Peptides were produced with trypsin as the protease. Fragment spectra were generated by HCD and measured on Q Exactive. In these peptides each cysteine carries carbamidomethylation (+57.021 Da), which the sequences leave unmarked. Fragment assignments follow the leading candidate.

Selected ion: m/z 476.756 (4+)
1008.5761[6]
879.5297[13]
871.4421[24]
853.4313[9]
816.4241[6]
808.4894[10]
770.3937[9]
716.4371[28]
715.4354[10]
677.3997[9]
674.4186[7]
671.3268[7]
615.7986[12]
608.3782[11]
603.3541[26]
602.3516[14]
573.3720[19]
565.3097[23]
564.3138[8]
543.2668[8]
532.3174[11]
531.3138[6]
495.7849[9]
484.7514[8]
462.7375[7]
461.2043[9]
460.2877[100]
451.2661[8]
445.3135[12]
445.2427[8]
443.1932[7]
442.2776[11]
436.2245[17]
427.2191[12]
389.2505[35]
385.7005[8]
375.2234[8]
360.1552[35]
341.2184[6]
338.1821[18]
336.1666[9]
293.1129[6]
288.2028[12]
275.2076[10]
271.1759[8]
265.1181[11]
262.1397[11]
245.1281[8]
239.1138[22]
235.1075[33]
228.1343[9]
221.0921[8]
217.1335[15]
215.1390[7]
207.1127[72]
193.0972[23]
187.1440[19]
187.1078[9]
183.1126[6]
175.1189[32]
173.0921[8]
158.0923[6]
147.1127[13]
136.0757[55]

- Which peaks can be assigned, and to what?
  175.1189	y1
288.2028	y2
389.2505	y3
460.2877	y4
573.3720	y5
674.4186	y6
543.2668	b5
671.3268	b6
336.1666	b6++
770.3937	b7
385.7005	b7++
871.4421	b8
436.2245	b8++
484.7514	b9++
615.7986	b11++
158.0923	y1-NH3
271.1759	y2-NH3
442.2776	y4-H2O
853.4313	b8-H2O
427.2191	b8-H2O++
173.0921	AT internal
187.1440	TL-CO internal
193.0972	GY-CO internal
215.1390	TL internal
217.1335	PF-CO internal
221.0921	GY internal
228.1343	QV internal
245.1281	PF internal
360.1552	PFD internal
445.2427	VTPF internal
461.2043	TPFD internal
136.0757	imm Y

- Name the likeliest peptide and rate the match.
  KGGYHQVTPFDTLATLR
Match confidence: 0.99
Alternative assignments: nothing close
Further peaks fit a co-eluting peptide: SFIAGVIDK [z=2] - y1 147.1127, b2 235.1075, y2 262.1397, y3 375.2234, y5 531.3138, y6 602.3516, y7 715.4354